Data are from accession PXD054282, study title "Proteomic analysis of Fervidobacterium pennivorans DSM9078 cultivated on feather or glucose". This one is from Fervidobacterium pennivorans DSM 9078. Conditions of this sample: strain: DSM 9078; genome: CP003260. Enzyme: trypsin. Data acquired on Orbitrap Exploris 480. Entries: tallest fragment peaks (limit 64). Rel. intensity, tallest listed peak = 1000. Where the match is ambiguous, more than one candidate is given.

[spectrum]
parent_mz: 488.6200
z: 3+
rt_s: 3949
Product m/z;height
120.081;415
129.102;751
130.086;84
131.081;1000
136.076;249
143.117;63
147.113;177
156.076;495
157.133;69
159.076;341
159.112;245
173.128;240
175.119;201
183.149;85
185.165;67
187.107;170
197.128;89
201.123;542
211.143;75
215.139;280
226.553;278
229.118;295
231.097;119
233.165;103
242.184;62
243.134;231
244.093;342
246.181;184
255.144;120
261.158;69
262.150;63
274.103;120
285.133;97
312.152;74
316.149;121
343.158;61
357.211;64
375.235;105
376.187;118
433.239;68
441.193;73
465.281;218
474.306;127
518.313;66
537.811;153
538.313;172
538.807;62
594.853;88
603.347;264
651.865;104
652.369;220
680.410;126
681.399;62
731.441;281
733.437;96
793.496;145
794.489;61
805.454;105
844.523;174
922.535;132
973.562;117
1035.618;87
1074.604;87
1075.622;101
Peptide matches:
  LSVELELSKPIVH, 99%
PTMs: none
Calculated mass: 1462.8395 Da
Error: -0.9 ppm
Explained intensity: 19%
Bond coverage: 8 of 12
Measured neutral mass: 1462.838 Da
Order not fixed by the main ion series: L1-S2, V3-E4, S8-K9, P10-I11
Annotated peaks: 156.076 (y1 +H); 255.144 (y2 +V); 465.281 (y4 +PI); 680.410 (y6 +SK); 793.496 (y7 +L); 922.535 (y8 +E); 1035.618 (y9 +L); 518.313 (y9^2); 201.123 (b2 +LS); 173.128 (a2)